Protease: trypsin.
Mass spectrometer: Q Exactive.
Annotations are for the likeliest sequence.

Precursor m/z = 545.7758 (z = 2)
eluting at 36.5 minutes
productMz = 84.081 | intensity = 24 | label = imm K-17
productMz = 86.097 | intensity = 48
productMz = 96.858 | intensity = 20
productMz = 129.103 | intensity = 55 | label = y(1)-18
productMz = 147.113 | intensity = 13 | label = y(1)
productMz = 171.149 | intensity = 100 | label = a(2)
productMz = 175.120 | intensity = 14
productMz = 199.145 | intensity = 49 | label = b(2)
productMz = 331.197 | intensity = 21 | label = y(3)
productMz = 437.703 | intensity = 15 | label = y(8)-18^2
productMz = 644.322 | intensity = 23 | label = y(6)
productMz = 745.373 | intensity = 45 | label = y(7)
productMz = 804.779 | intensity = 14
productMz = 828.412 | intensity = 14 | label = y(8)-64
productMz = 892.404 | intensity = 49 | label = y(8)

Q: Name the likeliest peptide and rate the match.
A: VVM(ox)TPDTPSK
Estimated confidence: high
Not ruled out: none

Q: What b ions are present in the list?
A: b2.